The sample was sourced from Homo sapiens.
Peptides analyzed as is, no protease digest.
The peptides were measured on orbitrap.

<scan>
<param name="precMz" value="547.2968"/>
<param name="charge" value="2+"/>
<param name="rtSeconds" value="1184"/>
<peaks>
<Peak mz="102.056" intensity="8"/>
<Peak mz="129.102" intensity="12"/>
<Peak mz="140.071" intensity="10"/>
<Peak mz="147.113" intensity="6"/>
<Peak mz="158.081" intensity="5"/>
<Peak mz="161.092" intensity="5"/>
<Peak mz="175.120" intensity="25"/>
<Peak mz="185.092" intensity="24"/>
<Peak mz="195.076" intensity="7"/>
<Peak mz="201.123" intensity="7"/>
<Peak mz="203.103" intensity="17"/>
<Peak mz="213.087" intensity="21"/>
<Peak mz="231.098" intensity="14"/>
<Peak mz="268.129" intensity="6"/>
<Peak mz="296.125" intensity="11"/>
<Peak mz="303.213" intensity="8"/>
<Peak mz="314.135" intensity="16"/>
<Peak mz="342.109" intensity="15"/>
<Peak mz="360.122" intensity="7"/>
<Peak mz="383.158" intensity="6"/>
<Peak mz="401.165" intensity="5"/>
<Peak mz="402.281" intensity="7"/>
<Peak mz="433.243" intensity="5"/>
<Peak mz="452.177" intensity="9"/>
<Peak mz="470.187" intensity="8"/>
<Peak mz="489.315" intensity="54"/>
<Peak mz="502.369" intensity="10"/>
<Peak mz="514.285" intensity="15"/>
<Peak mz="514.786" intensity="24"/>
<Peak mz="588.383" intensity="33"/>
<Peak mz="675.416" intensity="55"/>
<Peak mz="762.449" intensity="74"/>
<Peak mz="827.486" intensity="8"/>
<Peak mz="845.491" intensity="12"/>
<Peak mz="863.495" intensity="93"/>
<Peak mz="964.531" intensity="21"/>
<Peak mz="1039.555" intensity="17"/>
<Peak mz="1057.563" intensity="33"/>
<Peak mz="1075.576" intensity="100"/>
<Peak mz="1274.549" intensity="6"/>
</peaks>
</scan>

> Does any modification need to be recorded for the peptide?
None.

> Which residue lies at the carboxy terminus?
Arginine, symbol R.

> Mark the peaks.
y1 175.120
y2 303.213
y3 402.281
y4 489.315
y5 588.383
y6 675.416
y7 762.449
y8 863.495
b2 231.098
y8-H2O 845.491
b2-H2O 213.087
b3-H2O 314.135
b4-H2O 401.165
a1 102.056
a2 203.103

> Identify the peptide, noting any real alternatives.
ETTSSVSVKR
Match probability: 99%
Not ruled out: none in contention

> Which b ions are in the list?
b2.

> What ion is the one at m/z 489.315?
It is y4 at m/z 489.315: the last 4 residues (SVKR), charge 1+.

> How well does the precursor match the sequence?
Expected m/z 547.2960; deviation +1.4 ppm.

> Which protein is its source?
BRCA1-A complex subunit RAP80 (UIMC1, Q96RL1), residues 23 to 32.